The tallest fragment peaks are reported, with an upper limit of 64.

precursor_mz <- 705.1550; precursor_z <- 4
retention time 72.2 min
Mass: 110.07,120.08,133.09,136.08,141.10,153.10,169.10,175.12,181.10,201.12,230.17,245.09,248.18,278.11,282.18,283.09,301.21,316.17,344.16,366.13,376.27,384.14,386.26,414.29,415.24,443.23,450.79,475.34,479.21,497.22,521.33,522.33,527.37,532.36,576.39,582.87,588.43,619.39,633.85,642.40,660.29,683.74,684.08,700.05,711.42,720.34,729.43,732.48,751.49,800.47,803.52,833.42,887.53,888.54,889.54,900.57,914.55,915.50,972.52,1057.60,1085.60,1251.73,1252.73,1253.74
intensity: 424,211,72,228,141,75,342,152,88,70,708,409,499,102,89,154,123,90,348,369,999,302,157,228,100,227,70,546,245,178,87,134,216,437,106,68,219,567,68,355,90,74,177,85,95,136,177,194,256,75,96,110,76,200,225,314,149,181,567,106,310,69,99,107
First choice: (tmt)-AIIDSADGLPM(ox)VVYNIPALSGVK(tmt)
Certainty: highly likely
Modifications: a TMT 6/10/11-plex tag on the N-terminus, oxidation on M11 and a TMT 6/10/11-plex tag on K23; Chemical formula: C122[13C]8H215N27[15N]2O37S; Monoisotopic mass: 2816.5763 Da; Mass error: +5.2 ppm; Neutral mass: 2816.591 Da; Order taken from the database: P10-I16
Identified fragments:
376.27: y1
230.17: whole tag
619.39: y4
972.52: b8
475.34: y2
532.36: y3
245.09: PM(ox) internal
642.40: b4
344.16: PM(ox)V internal
169.10: PA internal
900.57: y7
1085.60: b9
414.29: b2
136.08: immonium Y
443.23: PM(ox)VV internal
527.37: b3
732.48: y5
915.50: b7
729.43: b5
141.10: PA-CO internal
720.34: PM(ox)VVYN internal
301.21: b1
1057.60: a9
278.11: YN internal
803.52: y6
711.42: b5-H2O
282.18: IPA internal
800.47: b6
450.79: y7++
201.12: LS internal

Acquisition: Proteins were cut into peptides with trypsin.